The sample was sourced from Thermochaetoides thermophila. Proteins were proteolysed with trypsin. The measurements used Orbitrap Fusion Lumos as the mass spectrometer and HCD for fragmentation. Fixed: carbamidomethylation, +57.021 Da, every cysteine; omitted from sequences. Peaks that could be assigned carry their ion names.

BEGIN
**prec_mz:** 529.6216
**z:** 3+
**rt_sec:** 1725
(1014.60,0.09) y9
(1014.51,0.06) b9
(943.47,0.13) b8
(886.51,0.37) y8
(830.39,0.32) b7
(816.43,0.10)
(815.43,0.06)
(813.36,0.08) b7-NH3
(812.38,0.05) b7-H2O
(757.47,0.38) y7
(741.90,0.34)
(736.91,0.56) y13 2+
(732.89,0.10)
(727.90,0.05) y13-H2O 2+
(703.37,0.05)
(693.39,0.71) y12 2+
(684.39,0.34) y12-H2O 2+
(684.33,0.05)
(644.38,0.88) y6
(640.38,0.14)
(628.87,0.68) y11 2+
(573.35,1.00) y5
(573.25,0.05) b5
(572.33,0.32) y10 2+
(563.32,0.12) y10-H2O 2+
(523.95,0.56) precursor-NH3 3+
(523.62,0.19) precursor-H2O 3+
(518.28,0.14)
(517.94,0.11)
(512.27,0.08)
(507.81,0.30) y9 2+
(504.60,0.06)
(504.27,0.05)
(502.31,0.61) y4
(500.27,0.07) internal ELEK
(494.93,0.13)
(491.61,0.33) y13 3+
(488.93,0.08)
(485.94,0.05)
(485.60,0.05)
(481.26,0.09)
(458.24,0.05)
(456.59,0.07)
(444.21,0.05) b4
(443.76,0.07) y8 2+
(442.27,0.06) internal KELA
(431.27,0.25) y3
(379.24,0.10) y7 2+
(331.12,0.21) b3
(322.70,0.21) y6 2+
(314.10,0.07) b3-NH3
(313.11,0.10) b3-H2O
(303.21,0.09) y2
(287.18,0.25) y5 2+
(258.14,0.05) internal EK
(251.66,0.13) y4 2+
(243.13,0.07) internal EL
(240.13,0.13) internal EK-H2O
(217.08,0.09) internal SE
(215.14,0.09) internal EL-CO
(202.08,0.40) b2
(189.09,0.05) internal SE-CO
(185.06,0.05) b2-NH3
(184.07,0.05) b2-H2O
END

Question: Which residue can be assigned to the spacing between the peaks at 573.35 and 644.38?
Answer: Observed difference: 71.03. Matching residue: alanine (A). Residue mass: 71.04.

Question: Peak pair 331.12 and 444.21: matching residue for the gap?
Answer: Measured gap 113.09 versus residue mass 113.08: a match to leucine or isoleucine (L/I).

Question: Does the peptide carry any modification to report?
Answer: None to report.

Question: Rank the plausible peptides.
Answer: NSELEKELAAAQKR
Probability correct: 99%
Runners-up: nothing close